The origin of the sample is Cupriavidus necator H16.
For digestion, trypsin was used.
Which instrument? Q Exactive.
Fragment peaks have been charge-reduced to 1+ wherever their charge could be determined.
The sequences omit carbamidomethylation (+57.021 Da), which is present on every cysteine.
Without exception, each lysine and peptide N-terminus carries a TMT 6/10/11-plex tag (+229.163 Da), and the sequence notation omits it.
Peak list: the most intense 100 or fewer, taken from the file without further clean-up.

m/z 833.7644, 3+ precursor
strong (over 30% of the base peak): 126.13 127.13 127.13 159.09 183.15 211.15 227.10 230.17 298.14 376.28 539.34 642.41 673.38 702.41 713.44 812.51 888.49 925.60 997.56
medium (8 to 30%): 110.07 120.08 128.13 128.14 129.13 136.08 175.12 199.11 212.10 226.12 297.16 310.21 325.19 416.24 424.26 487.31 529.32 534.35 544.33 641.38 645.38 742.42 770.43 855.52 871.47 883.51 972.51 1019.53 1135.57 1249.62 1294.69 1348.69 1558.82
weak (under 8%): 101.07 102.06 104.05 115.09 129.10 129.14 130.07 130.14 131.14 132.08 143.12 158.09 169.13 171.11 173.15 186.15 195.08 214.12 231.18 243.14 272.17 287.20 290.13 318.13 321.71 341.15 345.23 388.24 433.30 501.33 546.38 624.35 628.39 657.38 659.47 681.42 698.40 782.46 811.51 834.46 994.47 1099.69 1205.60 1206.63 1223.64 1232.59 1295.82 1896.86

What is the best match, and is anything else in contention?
{"GTVGEPINPEAWMWYYK": "near certain"}

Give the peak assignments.
imm(E) at 102.06 | imm(M) at 104.05 | reporter ion at 126.13 | reporter ion at 127.13 | reporter ion at 127.13 | reporter ion at 128.13 | reporter ion at 128.14 | reporter ion at 129.13 | reporter ion at 129.14 | reporter ion at 130.14 | reporter ion at 131.14 | imm(Y) at 136.08 | imm(W) at 159.09 | cleaved tag at 230.17 | cleaved tag iso1 at 231.18 | b1 at 287.20 | internal PEA at 298.14 | internal PIN at 325.19 | internal NPE at 341.15 | y1 at 376.28 | b2 at 388.24 | b3 at 487.31 | y2 at 539.34 | b4 at 544.33 | a5 at 645.38 | b5 at 673.38 | y3 at 702.41 | b6 at 770.43 | a7 at 855.52 | b7 at 883.51 | y4 at 888.49 | b8 at 997.56 | y5 at 1019.53 | y6 at 1205.60 | b10-17 at 1206.63 | b10 at 1223.64 | b11 at 1294.69